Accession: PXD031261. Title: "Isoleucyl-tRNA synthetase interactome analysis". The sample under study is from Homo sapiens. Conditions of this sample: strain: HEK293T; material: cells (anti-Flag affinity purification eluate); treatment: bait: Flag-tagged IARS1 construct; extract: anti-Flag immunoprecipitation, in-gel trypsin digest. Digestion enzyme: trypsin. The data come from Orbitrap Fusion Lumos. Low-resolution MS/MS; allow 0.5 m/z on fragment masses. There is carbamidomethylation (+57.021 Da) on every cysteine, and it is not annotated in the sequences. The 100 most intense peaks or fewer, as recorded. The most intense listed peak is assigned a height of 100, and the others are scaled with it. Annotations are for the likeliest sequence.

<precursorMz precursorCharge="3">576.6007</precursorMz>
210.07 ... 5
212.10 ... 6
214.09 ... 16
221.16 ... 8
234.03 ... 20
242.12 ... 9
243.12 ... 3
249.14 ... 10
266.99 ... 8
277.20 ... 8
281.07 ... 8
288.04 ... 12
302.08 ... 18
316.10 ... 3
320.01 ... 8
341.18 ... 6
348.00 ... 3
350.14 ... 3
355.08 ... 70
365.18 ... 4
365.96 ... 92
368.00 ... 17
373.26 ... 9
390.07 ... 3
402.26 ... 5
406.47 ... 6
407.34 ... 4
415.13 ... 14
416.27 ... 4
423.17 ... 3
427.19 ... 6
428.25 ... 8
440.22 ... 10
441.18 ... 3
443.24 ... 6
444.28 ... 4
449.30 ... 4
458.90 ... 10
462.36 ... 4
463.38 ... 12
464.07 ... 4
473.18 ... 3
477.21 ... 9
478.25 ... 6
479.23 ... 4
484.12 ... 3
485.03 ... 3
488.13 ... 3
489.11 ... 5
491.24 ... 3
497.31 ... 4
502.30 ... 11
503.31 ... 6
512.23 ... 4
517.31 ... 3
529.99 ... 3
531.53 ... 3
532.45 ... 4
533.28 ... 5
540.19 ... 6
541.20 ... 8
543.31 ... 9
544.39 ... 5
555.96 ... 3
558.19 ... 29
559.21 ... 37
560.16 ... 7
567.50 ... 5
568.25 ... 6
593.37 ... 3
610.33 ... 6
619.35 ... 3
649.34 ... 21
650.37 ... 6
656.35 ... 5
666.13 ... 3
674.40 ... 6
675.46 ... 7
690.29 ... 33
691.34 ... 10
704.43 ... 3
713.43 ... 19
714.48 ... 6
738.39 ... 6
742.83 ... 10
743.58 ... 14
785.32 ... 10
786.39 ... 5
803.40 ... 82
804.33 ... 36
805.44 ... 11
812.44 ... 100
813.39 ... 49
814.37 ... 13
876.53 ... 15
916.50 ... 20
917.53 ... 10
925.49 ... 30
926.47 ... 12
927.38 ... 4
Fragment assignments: 373.26 is y3 +PEK | 502.30 is y4 +E | 649.34 is y5 +M[Oxidation] | 812.44 is y6 +Y | 925.49 is y7 +I | 463.38 is y7^2+ | 619.35 is b6 | 690.29 is b7 +A | 803.40 is b8 +L | 916.50 is b9 +I | 458.90 is b9^2+ | 650.37 is y5 13C | 691.34 is b7 13C | 804.33 is b8 13C | 813.39 is y6 13C | 917.53 is b9 13C | 926.47 is y7 13C
Peptide call: M[Oxidation]IDAGDALIYM[Oxidation]EPEK
Confidence: near certain, 99%
Competing matches: none found
Mass error: +0.5 ppm | Bond coverage: 7 of 14 | Source protein: Leucine--tRNA ligase, cytoplasmic (LARS1, Q9P2J5) | Protein positions: 498-512 | Order not shown by the fragments: M1-D6, P13-K15